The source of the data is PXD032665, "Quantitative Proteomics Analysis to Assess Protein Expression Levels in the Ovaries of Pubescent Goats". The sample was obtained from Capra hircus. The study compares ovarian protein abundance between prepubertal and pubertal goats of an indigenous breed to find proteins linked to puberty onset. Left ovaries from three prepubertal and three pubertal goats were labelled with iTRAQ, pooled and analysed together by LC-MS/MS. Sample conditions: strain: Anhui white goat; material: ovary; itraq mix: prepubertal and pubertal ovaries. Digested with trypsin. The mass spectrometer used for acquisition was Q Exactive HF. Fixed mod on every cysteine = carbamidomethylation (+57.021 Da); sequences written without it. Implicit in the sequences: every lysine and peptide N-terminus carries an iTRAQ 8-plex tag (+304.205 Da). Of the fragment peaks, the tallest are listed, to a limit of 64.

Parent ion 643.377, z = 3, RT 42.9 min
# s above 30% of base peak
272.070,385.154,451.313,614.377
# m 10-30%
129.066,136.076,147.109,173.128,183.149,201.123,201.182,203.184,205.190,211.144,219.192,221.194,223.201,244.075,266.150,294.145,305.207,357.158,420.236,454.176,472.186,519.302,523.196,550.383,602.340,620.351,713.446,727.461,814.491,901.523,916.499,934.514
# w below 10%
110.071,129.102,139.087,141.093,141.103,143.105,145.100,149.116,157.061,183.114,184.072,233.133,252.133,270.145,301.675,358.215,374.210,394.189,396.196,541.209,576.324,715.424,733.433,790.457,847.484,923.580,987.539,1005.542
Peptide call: DVTIGGSAPIYVK, probability 0.99
PTMs: only the fixed ones
Formula: C74[13C]14H146N20[15N]2O25
Calculated mass: 1927.1240 Da
Share of listed intensity explained: 30%
Cleavages seen: 11 of 12
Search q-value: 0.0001
Precursor neutral mass: 1927.109 Da
Explained peaks: {"451.31": "y1+", "550.38": "y2+", "713.45": "y3+", "923.58": "y5+", "420.24": "b1+", "519.30": "b2+", "620.35": "b3+", "733.43": "b4+", "790.46": "b5+", "847.48": "b6+", "934.51": "b7+", "1005.54": "b8+", "602.34": "b3-H2O+", "715.42": "b4-H2O+", "916.50": "b7-H2O+", "987.54": "b8-H2O+", "136.08": "immonium Y"}